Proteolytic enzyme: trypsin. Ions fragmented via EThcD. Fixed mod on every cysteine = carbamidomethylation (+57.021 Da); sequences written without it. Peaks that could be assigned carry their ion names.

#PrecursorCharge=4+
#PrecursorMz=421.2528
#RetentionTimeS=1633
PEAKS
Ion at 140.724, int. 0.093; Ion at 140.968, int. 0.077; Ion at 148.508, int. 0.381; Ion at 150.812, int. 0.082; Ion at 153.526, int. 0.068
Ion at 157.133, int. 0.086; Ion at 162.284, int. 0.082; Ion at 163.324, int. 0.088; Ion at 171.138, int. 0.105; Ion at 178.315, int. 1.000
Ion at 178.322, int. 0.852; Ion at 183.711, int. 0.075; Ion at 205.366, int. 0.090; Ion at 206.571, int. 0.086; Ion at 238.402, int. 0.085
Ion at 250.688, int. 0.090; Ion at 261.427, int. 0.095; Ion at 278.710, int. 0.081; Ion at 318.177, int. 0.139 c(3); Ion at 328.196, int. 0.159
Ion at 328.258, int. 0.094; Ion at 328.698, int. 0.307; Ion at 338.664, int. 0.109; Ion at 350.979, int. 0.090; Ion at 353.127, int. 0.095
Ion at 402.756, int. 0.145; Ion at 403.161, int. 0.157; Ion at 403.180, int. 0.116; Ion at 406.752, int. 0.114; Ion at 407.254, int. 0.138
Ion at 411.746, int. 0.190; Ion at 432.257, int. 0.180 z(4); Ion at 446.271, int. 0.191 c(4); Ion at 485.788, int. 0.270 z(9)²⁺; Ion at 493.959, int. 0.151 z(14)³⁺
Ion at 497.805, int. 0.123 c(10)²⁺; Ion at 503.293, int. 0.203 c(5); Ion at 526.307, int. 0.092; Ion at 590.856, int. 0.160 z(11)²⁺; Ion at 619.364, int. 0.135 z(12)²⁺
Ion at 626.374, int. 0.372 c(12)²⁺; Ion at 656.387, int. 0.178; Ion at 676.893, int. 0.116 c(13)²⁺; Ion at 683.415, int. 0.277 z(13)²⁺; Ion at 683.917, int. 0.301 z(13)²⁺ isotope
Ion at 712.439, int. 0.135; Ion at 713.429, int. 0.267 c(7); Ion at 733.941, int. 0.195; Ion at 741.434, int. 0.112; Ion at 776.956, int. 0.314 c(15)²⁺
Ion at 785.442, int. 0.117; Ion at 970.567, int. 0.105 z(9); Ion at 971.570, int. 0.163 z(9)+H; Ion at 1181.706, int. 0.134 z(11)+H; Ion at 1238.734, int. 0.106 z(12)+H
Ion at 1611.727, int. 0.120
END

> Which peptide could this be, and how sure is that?
VSNKGLPAPIEKTISK, 99%

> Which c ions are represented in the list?
c3, c4, c5, c7, c10, c12, c13 and c15.